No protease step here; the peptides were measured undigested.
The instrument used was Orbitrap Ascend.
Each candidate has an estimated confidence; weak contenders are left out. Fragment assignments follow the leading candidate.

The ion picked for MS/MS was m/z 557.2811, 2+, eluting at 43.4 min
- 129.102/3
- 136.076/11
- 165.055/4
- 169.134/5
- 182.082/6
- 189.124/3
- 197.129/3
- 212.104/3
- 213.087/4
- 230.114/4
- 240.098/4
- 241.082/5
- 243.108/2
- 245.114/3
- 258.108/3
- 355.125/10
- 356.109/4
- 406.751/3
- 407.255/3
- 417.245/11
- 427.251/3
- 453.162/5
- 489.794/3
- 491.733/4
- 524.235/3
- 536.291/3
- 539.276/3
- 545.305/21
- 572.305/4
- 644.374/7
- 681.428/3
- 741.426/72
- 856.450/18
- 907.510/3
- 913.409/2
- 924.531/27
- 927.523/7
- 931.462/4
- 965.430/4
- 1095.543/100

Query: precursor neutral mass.
Neutral mass = 2 × (m/z − 1.00728) = 1112.548 Da.

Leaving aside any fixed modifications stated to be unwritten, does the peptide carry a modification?
No modifications to list.

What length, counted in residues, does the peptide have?
The peptide is 9 residues long.

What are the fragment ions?
y3 417.25
y4 545.31
y5 644.37
y6 741.43
y7 856.45
b2 258.11
b8++ 491.73
b2-H2O 240.10
b2-NH3 241.08
b3-H2O 355.13
b3-NH3 356.11
b4-NH3 453.16
b8-NH3 965.43
a2 230.11
PV-CO internal 169.13
PV internal 197.13
DP internal 213.09

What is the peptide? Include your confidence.
QEDPVQREI
Confidence: secure
Alternatives: none

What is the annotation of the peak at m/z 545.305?
m/z 545.305 represents y4, namely the last 4 residues (QREI), charge 1+.

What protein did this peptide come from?
Protein BRICK1 (BRK1, Q8WUW1), residues 4 to 12.